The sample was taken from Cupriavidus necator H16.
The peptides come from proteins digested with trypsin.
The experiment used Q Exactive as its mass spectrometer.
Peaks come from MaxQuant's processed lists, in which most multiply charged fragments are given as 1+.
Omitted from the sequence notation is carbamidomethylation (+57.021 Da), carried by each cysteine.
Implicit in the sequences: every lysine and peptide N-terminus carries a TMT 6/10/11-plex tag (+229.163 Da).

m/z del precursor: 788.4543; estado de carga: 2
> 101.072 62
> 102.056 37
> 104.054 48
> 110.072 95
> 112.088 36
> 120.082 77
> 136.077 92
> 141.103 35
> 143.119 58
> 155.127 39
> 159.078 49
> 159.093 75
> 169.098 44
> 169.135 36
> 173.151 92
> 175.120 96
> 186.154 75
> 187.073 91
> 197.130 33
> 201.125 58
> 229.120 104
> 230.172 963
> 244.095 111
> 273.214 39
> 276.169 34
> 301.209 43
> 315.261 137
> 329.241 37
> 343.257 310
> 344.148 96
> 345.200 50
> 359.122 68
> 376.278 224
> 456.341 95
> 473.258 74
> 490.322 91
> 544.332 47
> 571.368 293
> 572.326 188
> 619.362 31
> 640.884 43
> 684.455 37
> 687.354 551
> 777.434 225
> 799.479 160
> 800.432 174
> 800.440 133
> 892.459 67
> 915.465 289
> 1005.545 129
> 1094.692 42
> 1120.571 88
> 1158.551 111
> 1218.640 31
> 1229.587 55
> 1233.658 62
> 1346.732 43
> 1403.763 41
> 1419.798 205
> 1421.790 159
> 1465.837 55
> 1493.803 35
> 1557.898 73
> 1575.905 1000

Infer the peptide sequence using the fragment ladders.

Precursor neutral mass is 1574.894 Da (m/z 788.4543, charge state 2+).

Take water plus a proton (19.018) as the start and read the y series from the C-terminus:
y1 376.278: +357.260 = K(+229.16)
y2 490.322: +114.044 = N
y3 619.362: +129.040 = E
y5 777.434: +158.072 = possibly A + S, or G + T (order not shown)
y6 892.459: +115.025 = D
y7 1005.545: +113.086 = L/I
y8 1120.571: +115.026 = D
y9 1233.658: +113.087 = L/I
Last y ion to MH+: 342.24 = L/I with the terminal +229.16

b ions read from the N-terminal end; the starting point is a proton (1.007):
b1 343.257: +342.250 = L/I with the terminal +229.16
b2 456.341: +113.084 = L/I
b3 571.368: +115.027 = D
b4 684.455: +113.087 = L/I
b5 799.479: +115.024 = D

What the steps support is LLDLD<158.072>ENK; they leave the rest open. L stands for leucine or isoleucine, which have the same mass.

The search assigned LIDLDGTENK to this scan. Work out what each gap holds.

158.072: GT, 158.069 by calculation
Peptide mass: 1574.892 Da (calculated).

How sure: 99%
Fragment annotation: 376.28: y1 | 490.32: y2 | 619.36: y3 | 777.43: y5 | 892.46: y6 | 1005.55: y7 | 1120.57: y8 | 1233.66: y9 | 343.26: b1 | 456.34: b2 | 571.37: b3 | 684.46: b4 | 799.48: b5 | 315.26: a1 | 1575.91: precursor | 344.15: internal DLD | 102.06: imm. E | 230.17: cleaved tag